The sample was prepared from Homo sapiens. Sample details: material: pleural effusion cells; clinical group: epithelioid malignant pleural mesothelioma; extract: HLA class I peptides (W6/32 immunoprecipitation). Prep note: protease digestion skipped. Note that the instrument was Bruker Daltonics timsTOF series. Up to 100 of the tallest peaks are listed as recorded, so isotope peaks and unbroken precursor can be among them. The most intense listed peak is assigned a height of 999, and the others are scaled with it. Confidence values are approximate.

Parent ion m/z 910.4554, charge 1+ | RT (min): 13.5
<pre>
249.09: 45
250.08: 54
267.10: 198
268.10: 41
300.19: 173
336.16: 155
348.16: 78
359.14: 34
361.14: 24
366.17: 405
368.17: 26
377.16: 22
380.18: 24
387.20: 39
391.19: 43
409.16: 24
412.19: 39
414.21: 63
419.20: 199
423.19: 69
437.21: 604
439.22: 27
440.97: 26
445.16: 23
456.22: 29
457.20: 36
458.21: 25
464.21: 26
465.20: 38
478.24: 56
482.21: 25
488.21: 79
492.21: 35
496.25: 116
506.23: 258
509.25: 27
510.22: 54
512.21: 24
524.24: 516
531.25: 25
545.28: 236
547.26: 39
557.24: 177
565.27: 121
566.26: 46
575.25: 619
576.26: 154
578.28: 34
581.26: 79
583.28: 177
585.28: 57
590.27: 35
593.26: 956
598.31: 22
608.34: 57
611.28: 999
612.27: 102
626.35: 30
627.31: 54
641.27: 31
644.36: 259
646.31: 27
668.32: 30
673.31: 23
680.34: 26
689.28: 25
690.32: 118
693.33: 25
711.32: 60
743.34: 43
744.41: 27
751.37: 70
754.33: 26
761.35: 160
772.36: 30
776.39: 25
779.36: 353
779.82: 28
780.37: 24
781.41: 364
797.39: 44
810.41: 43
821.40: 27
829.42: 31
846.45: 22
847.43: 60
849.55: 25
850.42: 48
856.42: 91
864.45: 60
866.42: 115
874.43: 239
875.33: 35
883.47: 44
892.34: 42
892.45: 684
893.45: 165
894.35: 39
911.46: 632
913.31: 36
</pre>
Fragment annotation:
267.10	b2
268.10	b2 13C
300.19	y3
366.17	b3
419.20	b4-H2O
437.21	b4
496.25	a5
506.23	b5-H2O
524.24	b5
545.28	y6
583.28	a6
593.26	b6-H2O
611.28	b6
612.27	b6 13C
626.35	y7-H2O
644.36	y7
690.32	b7-H2O
751.37	a8
761.35	b8-H2O
779.36	b8
780.37	b8 13C
781.41	y8
892.45	precursor-H2O
893.45	precursor-H2O 13C
Candidate: EHVASSPAL (prob. 0.99)
Mods: none; Molecular formula: C39H63N11O14; Calculated mass: 909.4556 Da; Precursor error: -8.2 ppm; Backbone bonds with an ion: 7 of 8; From protein: Conserved oligomeric Golgi complex subunit 5 (COG5, Q9UP83); Residues: 762-770; Taxon: Homo sapiens; Precursor neutral mass: 909.448 Da